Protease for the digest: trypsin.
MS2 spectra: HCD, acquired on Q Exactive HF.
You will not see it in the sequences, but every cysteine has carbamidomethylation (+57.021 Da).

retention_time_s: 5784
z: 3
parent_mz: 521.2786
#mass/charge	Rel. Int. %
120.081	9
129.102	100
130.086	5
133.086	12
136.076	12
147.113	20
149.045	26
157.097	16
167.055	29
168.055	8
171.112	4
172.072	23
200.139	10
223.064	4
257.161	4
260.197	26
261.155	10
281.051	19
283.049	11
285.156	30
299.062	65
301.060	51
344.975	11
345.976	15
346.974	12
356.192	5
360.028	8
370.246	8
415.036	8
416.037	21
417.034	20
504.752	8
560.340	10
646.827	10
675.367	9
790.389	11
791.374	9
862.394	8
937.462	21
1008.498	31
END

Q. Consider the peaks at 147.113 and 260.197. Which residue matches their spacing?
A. Subtraction gives 113.084, which matches the residue mass of leucine or isoleucine (L/I) (113.084).

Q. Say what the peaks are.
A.
147.113 → y1
260.197 → y2
560.340 → y5
675.367 → y6
790.389 → y7
937.462 → y8
1008.498 → y9
504.752 → y9²⁺
646.827 → y12²⁺
157.097 → b2
130.086 → y1-NH3
129.102 → a2
285.156 → int. IGN
356.192 → int. GNIA
120.081 → imm(F)

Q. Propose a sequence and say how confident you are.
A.
1. GVIGNIAFDDKGDLK | 99%

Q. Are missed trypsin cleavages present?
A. 1 (after K11).

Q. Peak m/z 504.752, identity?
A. Identity of m/z 504.752: y9²⁺ - the last 9 residues (AFDDKGDLK), charge 2+.

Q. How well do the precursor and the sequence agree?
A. Against the calculated m/z of 521.2789, the error is -0.5 ppm.